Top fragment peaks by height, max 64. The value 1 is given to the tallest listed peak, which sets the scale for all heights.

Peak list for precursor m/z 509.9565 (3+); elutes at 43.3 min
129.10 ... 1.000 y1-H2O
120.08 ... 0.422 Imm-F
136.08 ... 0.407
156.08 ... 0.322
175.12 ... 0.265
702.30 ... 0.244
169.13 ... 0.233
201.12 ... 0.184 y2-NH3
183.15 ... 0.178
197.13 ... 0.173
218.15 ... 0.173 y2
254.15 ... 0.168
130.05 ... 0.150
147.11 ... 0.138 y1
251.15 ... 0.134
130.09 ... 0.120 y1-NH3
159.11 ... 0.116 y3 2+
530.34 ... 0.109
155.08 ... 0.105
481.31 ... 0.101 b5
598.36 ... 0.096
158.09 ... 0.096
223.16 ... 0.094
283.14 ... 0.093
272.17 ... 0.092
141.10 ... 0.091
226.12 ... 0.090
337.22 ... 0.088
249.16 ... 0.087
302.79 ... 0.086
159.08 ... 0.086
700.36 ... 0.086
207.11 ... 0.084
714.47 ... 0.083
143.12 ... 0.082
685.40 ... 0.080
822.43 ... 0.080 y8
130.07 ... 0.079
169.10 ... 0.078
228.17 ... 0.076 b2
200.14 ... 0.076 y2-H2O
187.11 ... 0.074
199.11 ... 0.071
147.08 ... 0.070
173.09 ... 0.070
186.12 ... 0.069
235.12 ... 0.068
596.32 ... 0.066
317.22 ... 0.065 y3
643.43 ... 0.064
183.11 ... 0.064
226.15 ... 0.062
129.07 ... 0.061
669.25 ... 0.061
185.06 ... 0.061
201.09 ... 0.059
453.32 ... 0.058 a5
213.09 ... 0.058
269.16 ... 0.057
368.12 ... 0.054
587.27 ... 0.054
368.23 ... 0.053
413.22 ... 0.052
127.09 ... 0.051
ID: KVPVGPQGAEFTVAK, probability 85%
PTMs: none
Elemental formula: C70H114N18O20
Monoisotopic mass: 1526.8457 Da
Error: +1.3 ppm
Intensity explained: 33%
Measured neutral mass: 1526.848 Da
Peptide ends: one end was not made by the enzyme
Order taken from the database: K1-V2, P3-G5, P6-Q7, G8-T12

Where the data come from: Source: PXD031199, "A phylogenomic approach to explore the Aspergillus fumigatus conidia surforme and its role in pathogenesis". Conditions of this sample: material: conidial surface peptides (trypsin shaving); medium: potato dextrose agar. The proteins had been digested by trypsin. Instrument: Q Exactive HF.